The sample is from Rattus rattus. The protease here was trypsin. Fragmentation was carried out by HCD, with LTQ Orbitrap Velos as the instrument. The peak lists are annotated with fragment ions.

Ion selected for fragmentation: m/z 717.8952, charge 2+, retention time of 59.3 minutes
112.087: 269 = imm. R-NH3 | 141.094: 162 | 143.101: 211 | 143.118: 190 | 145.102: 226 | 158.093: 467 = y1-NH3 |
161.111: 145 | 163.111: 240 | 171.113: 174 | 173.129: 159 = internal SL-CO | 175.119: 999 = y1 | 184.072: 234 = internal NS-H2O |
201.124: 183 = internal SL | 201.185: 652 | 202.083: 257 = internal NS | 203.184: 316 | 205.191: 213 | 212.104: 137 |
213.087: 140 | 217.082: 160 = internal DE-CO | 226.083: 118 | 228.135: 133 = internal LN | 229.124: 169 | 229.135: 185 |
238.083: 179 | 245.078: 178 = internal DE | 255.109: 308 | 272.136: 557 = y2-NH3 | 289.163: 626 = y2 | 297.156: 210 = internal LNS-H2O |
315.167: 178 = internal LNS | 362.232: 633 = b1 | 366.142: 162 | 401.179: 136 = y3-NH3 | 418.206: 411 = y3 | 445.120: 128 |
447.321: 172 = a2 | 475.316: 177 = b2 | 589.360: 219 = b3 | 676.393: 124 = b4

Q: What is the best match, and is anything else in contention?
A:
1. (+304.21)-GLNSLLDENR, probability 99%

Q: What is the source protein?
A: Cullin-4B (Cul4b, A6JMK5, Rattus norvegicus), residues 518 to 527.

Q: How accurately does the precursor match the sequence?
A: With a calculated m/z of 717.8963, the error comes to -1.6 ppm.

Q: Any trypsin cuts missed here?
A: Missed sites: 0.